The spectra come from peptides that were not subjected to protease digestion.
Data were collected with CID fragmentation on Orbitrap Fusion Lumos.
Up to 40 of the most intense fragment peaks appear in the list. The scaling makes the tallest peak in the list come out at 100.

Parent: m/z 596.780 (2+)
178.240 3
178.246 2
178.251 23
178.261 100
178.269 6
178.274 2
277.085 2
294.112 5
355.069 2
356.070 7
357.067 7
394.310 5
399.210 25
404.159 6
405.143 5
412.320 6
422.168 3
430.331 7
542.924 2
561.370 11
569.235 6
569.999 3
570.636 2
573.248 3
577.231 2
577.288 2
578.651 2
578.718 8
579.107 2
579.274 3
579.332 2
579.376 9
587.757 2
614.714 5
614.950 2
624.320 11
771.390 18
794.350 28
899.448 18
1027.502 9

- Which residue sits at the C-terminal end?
  It is methionine (M).

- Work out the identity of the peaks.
  y2-NH3+ 277.085, y2+ 294.112, b3+ 399.210, y3-H2O+ 404.159, y3-NH3+ 405.143, y3+ 422.168, y4+ 569.235, b5+ 624.320, b6+ 771.390, y6+ 794.350, b7+ 899.448, b8+ 1027.502

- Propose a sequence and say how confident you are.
  - RNQPQFQQM(+15.99) (prob. 0.99)

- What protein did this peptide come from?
  UV excision repair protein RAD23 homolog B (RAD23B, P54727), residues 280 to 288.

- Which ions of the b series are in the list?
  b3, b5, b6, b7 and b8.